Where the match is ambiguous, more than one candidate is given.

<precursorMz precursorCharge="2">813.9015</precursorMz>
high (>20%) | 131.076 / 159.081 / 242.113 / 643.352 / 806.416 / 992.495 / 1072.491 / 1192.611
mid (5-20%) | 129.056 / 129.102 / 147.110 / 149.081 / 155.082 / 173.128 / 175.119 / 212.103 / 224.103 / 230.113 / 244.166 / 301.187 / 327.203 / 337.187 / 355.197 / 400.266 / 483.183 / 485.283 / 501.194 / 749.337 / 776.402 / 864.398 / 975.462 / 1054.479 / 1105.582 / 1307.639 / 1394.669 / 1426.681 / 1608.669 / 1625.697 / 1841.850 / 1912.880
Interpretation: SLPGSLPGSAEDAGSPGK
Est. probability: 0.90
Formula: C68H111N19O27
Monoisotopic mass: 1625.7897 Da
Explained intensity: 29%
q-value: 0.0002
Protein match: Uncharacterized protein (LOC112281374, A0A2K1KQM2)
Location: 642-659
Measured neutral mass: 1625.788 Da
Residues whose order the peaks leave open: S1-L2, P3-G4, S5-L6, P7-S15, P16-G17
Fragment ions: 1072.491 [y(12)]; 242.113 [int(PGS)]; 1426.681 [y(16)]; 337.187 [b(4)-H2O]; 327.203 [a(4)]; 224.103 [int(PGS-H2O)]; 301.187 [y(3)]; 129.102 [y(1)-H2O]; 355.197 [b(4)]; 173.128 [a(2)]; 1054.479 [y(12)-H2O]; 147.110 [y(1)]
Looks chimeric with: SAASDSIWYGADRPK [z=2] - 230.113 [b(3)]; 244.166 [y(2)]; 400.266 [y(3)]; 643.352 [y(6)]; 806.416 [y(7)]; 992.495 [y(8)]; 1105.582 [y(9)]; 1192.611 [y(10)]; 1307.639 [y(11)]; 1394.669 [y(12)]

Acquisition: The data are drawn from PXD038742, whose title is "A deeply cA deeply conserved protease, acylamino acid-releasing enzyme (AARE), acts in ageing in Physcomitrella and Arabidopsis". The sample was digested using trypsin. Data acquired on Q Exactive.